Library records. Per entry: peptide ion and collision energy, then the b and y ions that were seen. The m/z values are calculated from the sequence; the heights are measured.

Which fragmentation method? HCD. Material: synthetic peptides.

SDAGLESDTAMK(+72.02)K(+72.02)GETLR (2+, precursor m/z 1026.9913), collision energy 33
1) 175.119: 742 y1
2) 288.203: 265 y2
3) 331.125: 267 b4
4) 389.251: 191 y3
5) 575.315: 1000 y5
6) 775.431: 453 y6
7) 975.547: 522 y7
8) 1106.587: 726 y8
9) 1177.625: 476 y9
10) 1278.672: 710 y10
11) 1393.699: 348 y11
12) 1480.731: 783 y12
13) 1609.774: 837 y13

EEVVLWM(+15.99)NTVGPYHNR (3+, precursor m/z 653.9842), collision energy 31
1) 175.119: 710 y1
2) 259.092: 783 b2
3) 289.162: 265 y2
4) 295.146: 18 y4++
5) 343.672: 68 y5++
6) 358.161: 262 b3
7) 372.183: 324 y6++
8) 421.717: 46 y7++
9) 426.221: 258 y3
10) 457.229: 175 b4
11) 529.262: 33 y9++
12) 570.313: 106 b5
13) 589.284: 88 y4
14) 602.780: 324 y10++
15) 686.337: 252 y5
16) 695.820: 294 y11++
17) 743.358: 1000 y6
18) 752.362: 463 y12++
19) 756.393: 8 b6
20) 801.896: 119 y13++
21) 836.395: 18 b14++
22) 842.427: 401 y7
23) 851.430: 102 y14++
24) 943.474: 146 y8
25) 1057.517: 350 y9
26) 1204.553: 82 y10
27) 1371.661: 10 b12

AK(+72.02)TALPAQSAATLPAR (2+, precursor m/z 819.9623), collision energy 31
1) 175.119: 39 y1
2) 246.156: 4 y2
3) 272.160: 235 b2
4) 343.209: 135 y3
5) 373.208: 178 b3
6) 427.243: 42 b8++
7) 444.245: 167 b4
8) 456.293: 39 y4
9) 493.275: 1 y10++
10) 506.277: 29 b10++
11) 541.796: 57 b11++
12) 541.801: 57 y11++
13) 557.329: 110 b5
14) 557.341: 110 y5
15) 598.343: 27 y12++
16) 628.378: 36 y6
17) 633.862: 1 y13++
18) 654.382: 2 b6
19) 697.388: 1 b14++
20) 699.415: 24 y7
21) 725.419: 1 b7
22) 786.447: 50 y8
23) 853.478: 7 b8
24) 914.505: 45 y9
25) 940.510: 1 b9
26) 985.543: 25 y10
27) 1082.584: 1000 b11
28) 1082.595: 1000 y11
29) 1195.679: 89 y12
30) 1266.716: 63 y13
31) 1296.716: 1 b13
32) 1367.764: 111 y14

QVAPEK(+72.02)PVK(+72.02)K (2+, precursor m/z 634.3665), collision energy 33
1) 147.113: 230 y1
2) 228.134: 408 b2
3) 299.171: 211 b3
4) 347.229: 311 y2
5) 372.237: 15 y5++
6) 446.297: 32 y3
7) 485.284: 941 y7++
8) 520.803: 138 y8++
9) 525.267: 15 b5
10) 543.350: 937 y4
11) 570.337: 48 y9++
12) 725.383: 12 b6
13) 743.466: 367 y5
14) 872.509: 157 y6
15) 969.562: 1000 y7
16) 1040.599: 659 y8
17) 1139.667: 24 y9

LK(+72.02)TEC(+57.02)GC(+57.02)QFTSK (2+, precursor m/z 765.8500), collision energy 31
1) 147.113: 205 y1
2) 234.145: 311 y2
3) 314.207: 1000 b2
4) 335.193: 330 y3
5) 415.255: 284 b3
6) 482.261: 204 y4
7) 544.298: 99 b4
8) 610.320: 87 y5
9) 649.281: 50 b10++
10) 761.350: 57 b6
11) 827.372: 55 y7

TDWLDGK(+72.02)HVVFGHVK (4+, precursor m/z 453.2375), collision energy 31
1) 147.113: 284 y1
2) 217.082: 795 b2
3) 246.181: 189 y2
4) 294.169: 130 y5++
5) 308.180: 77 y8+++
6) 383.240: 141 y3
7) 393.893: 12 y10+++
8) 403.161: 115 b3
9) 440.262: 95 y4
10) 461.767: 379 y8++
11) 516.245: 59 b4
12) 522.256: 31 b13+++
13) 531.956: 26 y13+++
14) 555.279: 10 b14+++
15) 561.825: 33 y9++
16) 587.330: 493 y5
17) 590.335: 529 y10++
18) 631.272: 12 b5
19) 647.849: 1000 y11++
20) 686.398: 436 y6
21) 704.391: 595 y12++
22) 785.467: 185 y7
23) 922.526: 178 y8